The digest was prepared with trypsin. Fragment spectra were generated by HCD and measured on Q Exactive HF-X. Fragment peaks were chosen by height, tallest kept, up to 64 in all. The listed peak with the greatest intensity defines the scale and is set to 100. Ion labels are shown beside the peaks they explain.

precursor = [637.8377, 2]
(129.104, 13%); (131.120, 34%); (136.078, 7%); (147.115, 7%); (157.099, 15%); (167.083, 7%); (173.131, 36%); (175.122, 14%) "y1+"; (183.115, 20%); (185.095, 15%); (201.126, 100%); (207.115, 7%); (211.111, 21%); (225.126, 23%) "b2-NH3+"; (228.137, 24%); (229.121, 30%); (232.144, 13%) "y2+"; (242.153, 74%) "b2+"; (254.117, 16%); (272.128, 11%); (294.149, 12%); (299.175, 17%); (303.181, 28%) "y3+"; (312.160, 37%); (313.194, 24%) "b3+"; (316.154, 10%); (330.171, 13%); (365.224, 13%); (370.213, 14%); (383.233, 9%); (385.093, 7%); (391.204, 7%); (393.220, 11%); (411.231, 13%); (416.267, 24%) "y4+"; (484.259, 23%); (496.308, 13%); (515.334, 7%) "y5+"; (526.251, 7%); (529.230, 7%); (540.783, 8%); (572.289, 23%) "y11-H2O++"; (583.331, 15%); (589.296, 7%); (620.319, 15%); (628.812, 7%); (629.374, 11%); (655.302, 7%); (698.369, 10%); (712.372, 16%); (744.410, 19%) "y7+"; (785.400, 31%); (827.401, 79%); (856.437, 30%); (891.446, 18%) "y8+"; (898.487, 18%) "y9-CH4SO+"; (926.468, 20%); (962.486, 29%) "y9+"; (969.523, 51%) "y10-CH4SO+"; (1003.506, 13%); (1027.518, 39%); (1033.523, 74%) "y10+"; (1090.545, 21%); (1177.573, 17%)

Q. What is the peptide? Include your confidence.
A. IQAAM[Oxidation]DNVIAGR 0.99

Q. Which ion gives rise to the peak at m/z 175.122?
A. The m/z 175.122 peak is y1+, meaning the last residue (R), charge 1+.

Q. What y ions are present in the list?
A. y1, y2, y3, y4, y5, y7, y8, y9 and y10.

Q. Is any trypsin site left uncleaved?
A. Zero missed sites.